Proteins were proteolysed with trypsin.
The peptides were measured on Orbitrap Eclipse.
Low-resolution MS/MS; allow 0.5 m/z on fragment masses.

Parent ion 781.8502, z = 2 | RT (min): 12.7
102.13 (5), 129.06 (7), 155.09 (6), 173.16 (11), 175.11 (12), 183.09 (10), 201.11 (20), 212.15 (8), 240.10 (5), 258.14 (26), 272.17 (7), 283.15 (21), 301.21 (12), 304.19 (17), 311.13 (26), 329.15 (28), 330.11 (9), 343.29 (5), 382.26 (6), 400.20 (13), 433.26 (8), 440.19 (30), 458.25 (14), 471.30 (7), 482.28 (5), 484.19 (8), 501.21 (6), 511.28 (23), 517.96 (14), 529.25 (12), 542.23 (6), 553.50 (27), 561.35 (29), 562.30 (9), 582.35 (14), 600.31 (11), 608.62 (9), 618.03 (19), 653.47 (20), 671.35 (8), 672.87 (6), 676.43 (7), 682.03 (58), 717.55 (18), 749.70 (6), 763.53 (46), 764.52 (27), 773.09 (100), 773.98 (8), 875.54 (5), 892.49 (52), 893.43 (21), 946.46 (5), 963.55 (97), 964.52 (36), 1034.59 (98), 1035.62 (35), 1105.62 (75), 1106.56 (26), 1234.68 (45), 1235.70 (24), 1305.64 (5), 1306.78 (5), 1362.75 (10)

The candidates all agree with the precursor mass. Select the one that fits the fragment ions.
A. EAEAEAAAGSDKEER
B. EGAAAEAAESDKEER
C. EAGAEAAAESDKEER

Choice C, EAGAEAAAESDKEER. Count of matched b and y ions: 11 for A, 23 for B and 27 for C.

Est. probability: 0.99
Ions assigned: {"102.13": "a(1)", "173.16": "a(2)", "175.11": "y(1)", "183.09": "b(2)-H2O", "201.11": "b(2)", "240.10": "b(3)-H2O", "258.14": "b(3)", "301.21": "a(4)", "304.19": "y(2)", "311.13": "b(4)-H2O", "329.15": "b(4)", "433.26": "y(3)", "440.19": "b(5)-H2O", "458.25": "b(5)", "482.28": "y(8)++", "501.21": "a(6)", "511.28": "b(6)-H2O", "517.96": "y(9)++", "529.25": "b(6)", "553.50": "y(10)++", "561.35": "y(4)", "562.30": "y(4) 13C", "582.35": "b(7)-H2O", "600.31": "b(7)", "618.03": "y(11)++", "653.47": "y(12)++ or b(8)-H2O", "671.35": "b(8)", "672.87": "y(13)-H2O++", "676.43": "y(5)", "682.03": "y(13)++", "717.55": "y(14)++", "763.53": "y(6)", "764.52": "y(6) 13C", "773.09": "precursor-H2O++", "875.54": "y(7)-NH3", "892.49": "y(7)", "893.43": "y(7) 13C", "946.46": "y(8)-NH3", "963.55": "y(8)", "964.52": "y(8) 13C", "1034.59": "y(9)", "1035.62": "y(9) 13C", "1105.62": "y(10)", "1106.56": "y(10) 13C", "1234.68": "y(11)", "1235.70": "y(11) 13C", "1305.64": "y(12)", "1306.78": "y(12) 13C", "1362.75": "y(13)"}